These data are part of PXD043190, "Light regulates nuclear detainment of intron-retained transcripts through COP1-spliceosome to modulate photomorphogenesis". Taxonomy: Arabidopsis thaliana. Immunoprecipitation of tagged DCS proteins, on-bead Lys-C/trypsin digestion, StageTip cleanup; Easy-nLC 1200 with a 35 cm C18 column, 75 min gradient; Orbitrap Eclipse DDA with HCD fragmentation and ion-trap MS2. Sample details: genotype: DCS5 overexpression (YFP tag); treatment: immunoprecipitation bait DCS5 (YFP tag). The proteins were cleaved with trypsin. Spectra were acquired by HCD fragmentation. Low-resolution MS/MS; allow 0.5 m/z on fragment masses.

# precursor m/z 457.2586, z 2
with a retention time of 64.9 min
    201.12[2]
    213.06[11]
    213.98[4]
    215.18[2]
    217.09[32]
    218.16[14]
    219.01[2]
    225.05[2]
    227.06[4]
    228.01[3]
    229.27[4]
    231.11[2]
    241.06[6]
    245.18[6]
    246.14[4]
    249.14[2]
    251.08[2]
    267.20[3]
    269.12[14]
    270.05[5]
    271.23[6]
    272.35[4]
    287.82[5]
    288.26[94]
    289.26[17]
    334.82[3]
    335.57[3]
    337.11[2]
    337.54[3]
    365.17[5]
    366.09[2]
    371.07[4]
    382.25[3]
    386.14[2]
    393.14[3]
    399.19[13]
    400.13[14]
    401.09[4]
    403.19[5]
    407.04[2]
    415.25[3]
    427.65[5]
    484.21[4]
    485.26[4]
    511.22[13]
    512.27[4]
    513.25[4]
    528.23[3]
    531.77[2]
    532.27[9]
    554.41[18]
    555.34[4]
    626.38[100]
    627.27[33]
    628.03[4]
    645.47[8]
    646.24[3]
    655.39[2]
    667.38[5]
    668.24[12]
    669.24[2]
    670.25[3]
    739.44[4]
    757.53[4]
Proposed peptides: {"DATPQLLR": "55%", "ETQPGLLR": "25%"}
More than one sequence is compatible with the scan.
Fragment annotation (top candidate):
  288.26 y2
  400.13 y7(2+)
  626.38 y5
  627.27 y5 isotope
  739.44 b7